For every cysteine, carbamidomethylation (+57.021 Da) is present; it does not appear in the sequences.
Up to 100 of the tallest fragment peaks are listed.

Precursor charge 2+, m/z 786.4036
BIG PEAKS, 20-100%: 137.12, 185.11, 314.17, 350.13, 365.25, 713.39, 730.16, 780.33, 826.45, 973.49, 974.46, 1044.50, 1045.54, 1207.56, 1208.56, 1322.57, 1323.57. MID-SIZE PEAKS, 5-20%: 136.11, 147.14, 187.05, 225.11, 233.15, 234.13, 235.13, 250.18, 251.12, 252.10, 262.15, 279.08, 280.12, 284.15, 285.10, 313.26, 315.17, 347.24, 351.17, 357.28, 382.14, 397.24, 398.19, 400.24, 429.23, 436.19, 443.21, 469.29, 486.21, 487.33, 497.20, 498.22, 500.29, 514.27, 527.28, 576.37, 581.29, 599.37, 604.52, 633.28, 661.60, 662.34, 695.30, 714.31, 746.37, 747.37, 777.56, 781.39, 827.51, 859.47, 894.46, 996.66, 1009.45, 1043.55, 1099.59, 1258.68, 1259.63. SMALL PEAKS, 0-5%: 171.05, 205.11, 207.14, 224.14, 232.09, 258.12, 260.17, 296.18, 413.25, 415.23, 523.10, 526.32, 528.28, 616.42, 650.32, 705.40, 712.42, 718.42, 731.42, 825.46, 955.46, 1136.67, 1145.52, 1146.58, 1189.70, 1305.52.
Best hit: LK[+8.0142]DYAFIHFDER[+10.0083]
Probability correct: 0.99
Could also be: none in contention
Mass error: +1.7 ppm | Share of listed intensity explained: 58% | Backbone bonds with an ion: 11 of 11 | From protein: Heterogeneous nuclear ribonucleoprotein Q (SYNCRIP, O60506) | Position in protein: 370-381 | Protein's organism: Homo sapiens | Precursor neutral mass: 1570.793 Da
Fragment assignments: imm. Y (136.11), y1 (185.11), b2-NH3 (233.15), b2 (250.18), y2-H2O (296.18), y2 (314.17), b3-H2O (347.24), b3 (365.25), y3 (429.23), a4 (500.29), b4 (528.28), y4 (576.37), b5-H2O (581.29), b5 (599.37), y9++ (604.52), y5-H2O (695.30), y5 (713.39), y5 isotope (714.31), a6 (718.42), y11++ (730.16), b6 (746.37), y6 (826.45), y6 isotope (827.51), b7 (859.47), y7-H2O (955.46), y7 (973.49), y7 isotope (974.46), b8 (996.66), y8 (1044.50), y8 isotope (1045.54), y9 (1207.56), y9 isotope (1208.56), b10 (1258.68), y10 (1322.57), y10 isotope (1323.57)

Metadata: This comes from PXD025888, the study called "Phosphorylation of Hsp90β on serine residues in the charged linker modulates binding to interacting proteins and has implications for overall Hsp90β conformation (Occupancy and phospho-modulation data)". Organism(s): Homo sapiens. Instrument for these spectra: Orbitrap Fusion. The fragment scans are low resolution (about ±0.5 m/z).